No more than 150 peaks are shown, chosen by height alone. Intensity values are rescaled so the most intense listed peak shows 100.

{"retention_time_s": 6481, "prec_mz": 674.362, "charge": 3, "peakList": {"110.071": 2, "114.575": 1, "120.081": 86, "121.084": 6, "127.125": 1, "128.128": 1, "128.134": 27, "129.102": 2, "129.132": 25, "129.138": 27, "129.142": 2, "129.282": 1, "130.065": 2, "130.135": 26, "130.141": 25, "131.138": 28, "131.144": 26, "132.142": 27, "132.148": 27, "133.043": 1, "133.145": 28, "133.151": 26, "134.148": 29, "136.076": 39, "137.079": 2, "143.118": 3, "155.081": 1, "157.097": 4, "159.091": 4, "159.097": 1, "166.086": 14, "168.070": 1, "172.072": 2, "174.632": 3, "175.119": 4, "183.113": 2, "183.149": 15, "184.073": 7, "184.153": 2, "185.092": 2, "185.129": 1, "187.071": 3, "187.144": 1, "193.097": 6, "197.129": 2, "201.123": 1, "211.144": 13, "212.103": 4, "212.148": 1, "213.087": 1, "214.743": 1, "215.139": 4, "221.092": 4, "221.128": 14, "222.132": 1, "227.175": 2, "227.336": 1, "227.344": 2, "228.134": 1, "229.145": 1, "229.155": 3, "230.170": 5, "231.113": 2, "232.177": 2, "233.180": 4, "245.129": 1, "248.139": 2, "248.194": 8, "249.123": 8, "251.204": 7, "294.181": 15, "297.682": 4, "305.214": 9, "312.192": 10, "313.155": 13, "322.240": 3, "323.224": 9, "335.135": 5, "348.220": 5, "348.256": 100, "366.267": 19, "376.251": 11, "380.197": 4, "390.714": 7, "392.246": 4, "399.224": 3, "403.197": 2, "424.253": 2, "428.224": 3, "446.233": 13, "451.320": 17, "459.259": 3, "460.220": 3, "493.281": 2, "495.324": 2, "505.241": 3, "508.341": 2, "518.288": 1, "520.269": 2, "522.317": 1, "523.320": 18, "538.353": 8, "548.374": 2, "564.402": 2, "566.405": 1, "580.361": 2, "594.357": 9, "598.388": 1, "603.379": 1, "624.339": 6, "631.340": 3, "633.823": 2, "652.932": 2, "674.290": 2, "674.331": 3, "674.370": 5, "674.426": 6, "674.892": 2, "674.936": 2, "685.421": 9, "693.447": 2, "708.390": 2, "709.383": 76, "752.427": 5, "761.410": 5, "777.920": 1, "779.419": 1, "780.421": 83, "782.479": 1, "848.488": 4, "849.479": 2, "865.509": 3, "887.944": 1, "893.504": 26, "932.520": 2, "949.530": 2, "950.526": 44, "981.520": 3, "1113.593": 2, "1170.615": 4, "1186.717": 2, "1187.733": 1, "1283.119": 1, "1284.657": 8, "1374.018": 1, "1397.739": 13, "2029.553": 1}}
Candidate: [TMTpro]-AFADALGYGNLPLTFF (very high, 99%)
Modifications: a TMTpro tag on the N-terminus
Intensity explained: 78%
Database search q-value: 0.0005
Protein match: SH3 domain-binding protein 4 (Sh3bp4, Q9JJS5)
Taxon: Rattus norvegicus
Stretches of unproven order: P12-T14
Fragment matches:
120.081,immonium F
121.084,immonium F isotope
127.125,reporter ion
128.128,reporter ion
128.134,reporter ion
129.132,reporter ion
129.138,reporter ion
129.142,reporter ion
130.135,reporter ion
130.141,reporter ion
131.138,reporter ion
131.144,reporter ion
132.142,reporter ion
132.148,reporter ion
133.145,reporter ion
133.151,reporter ion
134.148,reporter ion
136.076,immonium Y
137.079,immonium Y isotope
166.086,y1
172.072,int GN
183.149,int LP-CO
184.153,int LP-CO isotope
185.129,int AL
187.071,int AD
187.144,int LT-CO
193.097,int GY-CO
197.129,int LT-H2O
211.144,int LP
212.148,int LP isotope
215.139,int LT
221.092,int GY
221.128,int TF-CO
222.132,int TF-CO isotope
228.134,int NL
231.113,int TF-H2O
249.123,int TF
294.181,int PLT-H2O
305.214,whole tag
312.192,int PLT
313.155,y2
335.135,int YGN
348.256,a1
376.251,b1
459.259,int PLTF
495.324,a2
523.320,b2
594.357,b3
624.339,y5
709.383,b4
752.427,a5
780.421,b5
865.509,a6
893.504,b6
932.520,b7-H2O
950.526,b7
1113.593,b8
1170.615,b9
1284.657,b10
1397.739,b11

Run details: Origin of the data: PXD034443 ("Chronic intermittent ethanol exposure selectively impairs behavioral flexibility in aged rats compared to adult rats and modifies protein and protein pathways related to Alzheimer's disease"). In terms of species, the sample is from Rattus norvegicus. Recorded for this sample: material: hippocampus; time: aged (70 weeks old at start); tmt mix: ethanol gavage and water gavage rats; fraction: 5. The peptides result from digestion with trypsin. The mass spectrometer was Q Exactive HF.